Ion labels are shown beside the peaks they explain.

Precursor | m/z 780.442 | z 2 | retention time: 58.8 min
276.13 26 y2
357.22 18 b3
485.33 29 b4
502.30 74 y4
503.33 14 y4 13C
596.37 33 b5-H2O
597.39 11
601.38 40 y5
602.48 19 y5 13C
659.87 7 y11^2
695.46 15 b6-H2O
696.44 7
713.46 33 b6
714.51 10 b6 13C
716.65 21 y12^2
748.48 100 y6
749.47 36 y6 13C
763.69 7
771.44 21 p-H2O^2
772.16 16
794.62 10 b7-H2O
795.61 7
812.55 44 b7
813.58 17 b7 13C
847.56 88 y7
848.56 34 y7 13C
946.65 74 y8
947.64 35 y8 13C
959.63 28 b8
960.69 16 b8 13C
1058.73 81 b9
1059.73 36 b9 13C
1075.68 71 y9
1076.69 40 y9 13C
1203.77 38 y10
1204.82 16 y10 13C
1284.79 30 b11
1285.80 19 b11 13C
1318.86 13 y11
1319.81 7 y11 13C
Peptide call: KLDKEVVFVPETR
How sure: confident
Backbone bonds with an ion: 10 of 12
Protein match: Phosphoglycerate kinase (pgk, A6QF82)
Protein's organism: Staphylococcus aureus
Precursor neutral mass: 1558.869 Da

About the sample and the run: Sample organism: Staphylococcus aureus subsp. aureus str. Newman. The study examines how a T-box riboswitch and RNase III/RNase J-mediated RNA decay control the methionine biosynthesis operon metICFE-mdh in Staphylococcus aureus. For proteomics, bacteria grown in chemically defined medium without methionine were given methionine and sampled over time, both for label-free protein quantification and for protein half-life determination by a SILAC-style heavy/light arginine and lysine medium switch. The protein sample was treated with trypsin for digestion. Tandem mass spectra were obtained by CID. Low-resolution MS/MS; allow 0.5 m/z on fragment masses.